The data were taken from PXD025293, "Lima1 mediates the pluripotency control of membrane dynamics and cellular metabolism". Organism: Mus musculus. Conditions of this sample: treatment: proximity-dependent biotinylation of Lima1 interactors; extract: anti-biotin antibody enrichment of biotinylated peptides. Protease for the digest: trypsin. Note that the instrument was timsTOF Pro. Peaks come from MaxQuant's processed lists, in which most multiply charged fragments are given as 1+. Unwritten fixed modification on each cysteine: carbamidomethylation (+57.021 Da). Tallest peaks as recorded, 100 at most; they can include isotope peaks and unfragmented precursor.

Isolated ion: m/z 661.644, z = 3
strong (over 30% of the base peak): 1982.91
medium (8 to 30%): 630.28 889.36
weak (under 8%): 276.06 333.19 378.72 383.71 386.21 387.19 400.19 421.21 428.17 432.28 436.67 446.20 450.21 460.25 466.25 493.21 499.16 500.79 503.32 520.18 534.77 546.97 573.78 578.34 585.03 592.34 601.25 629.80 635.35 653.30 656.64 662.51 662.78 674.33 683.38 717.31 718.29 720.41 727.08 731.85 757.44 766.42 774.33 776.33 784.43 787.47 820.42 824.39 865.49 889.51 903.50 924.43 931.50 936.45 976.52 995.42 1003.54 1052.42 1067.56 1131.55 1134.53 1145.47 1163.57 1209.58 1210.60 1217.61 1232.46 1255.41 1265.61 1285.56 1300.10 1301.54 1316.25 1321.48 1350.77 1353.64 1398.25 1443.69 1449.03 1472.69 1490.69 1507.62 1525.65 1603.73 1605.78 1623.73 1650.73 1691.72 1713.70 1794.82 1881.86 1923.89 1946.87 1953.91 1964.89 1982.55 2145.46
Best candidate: TSLRPQTFYDGSHCSAR
P(correct): 0.99
Mods: only the fixed ones | Chemical formula: C83H127N27O28S | Calculated monoisotopic mass: 1981.9065 Da | Matched intensity: 69% | Bonds covered: 12 of 16 | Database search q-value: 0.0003
Annotation:
y(3)	333.19
b(7)-18^2	383.71
y(8)-17^2	436.67
b(8)^2	466.25
y(4)	493.21
y(5)	630.28
b(6)	683.38
y(6)	717.31
b(7)-18	766.42
y(7)	774.33
b(7)	784.43
y(8)	889.36
a(8)	903.50
b(8)	931.50
y(9)	1052.42
b(10)	1209.58
b(12)	1353.64
b(13)-18	1472.69
b(13)	1490.69
y(13)-18	1507.62
y(13)	1525.65
b(14)	1650.73
y(15)	1794.82
y(16)	1881.86
parent	1982.91